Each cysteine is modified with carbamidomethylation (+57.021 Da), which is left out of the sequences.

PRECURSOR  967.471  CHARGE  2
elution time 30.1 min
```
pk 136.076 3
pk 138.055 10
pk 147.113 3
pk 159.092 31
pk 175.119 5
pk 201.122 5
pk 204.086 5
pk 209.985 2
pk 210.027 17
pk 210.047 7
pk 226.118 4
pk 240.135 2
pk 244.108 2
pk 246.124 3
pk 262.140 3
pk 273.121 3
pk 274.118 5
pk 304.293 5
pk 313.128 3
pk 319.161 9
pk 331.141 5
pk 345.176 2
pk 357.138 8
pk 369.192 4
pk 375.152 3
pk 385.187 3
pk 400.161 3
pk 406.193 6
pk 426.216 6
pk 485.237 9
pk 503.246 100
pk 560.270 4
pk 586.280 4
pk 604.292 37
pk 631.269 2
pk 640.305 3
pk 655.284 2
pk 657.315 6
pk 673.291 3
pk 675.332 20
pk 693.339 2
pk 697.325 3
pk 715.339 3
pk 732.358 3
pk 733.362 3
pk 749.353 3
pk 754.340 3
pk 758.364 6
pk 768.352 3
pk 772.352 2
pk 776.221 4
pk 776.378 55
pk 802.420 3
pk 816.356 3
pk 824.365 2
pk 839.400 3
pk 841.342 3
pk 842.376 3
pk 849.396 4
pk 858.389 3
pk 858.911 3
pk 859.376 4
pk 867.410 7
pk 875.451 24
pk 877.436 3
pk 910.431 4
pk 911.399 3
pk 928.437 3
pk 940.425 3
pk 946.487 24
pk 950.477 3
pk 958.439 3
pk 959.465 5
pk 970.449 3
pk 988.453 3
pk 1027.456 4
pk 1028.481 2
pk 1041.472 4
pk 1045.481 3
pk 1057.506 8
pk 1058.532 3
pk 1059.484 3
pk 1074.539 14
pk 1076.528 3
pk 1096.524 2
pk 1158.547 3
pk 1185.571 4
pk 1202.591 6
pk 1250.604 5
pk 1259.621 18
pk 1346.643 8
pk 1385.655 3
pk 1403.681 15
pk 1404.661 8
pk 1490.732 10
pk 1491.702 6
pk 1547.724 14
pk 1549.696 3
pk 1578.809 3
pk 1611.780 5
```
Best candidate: ISWGSGSGQQAVTATPSGDK
P(correct): 0.99
Modifications: none
Chemical formula: C81H128N24O31
Theoretical neutral mass: 1932.9177 Da
Bond coverage: 17 of 19
Protein's organism: Toxoplasma gondii
Marked peaks:
* 503.246 = y5
* 776.378 = y8
* 604.292 = y6
* 159.092 = W immonium
* 946.487 = y10
* 875.451 = y9
* 675.332 = y7
* 1259.621 = b13
* 1403.681 = y15
* 1547.724 = y17
* 1074.539 = y11
* 1490.732 = y16
* 485.237 = y5-H2O
* 319.161 = y3
* 357.138 = PSGD internal
* 1346.643 = y14
* 1057.506 = y11-NH3
* 867.410 = y18^2
* 657.315 = y7-H2O
* 406.193 = y4
* 1202.591 = y12
* 426.216 = b4-H2O
* 758.364 = y8-H2O
* 331.141 = SWG internal
* 274.118 = SW internal
* 201.122 = b2
* 1041.472 = b11-H2O
* 369.192 = b3-H2O
* 586.280 = y6-H2O
* 1185.571 = y12-NH3
* 1059.484 = b11
* 842.376 = b9-H2O
* 970.449 = b10-H2O
* 1158.547 = b12
* 246.124 = SW-CO internal
* 1385.655 = y15-H2O
* 858.389 = y18-H2O^2
* 858.911 = y18-NH3^2
* 273.121 = SGQ internal
* 988.453 = b10
* 313.128 = SWG-H2O internal
* 147.113 = y1
* 262.140 = y2
* 244.108 = WG internal
* 693.339 = y15-H2O^2

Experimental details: The specimen is from Toxoplasma gondii GT1. Enzyme used for proteolysis: trypsin. Instrument: Q Exactive.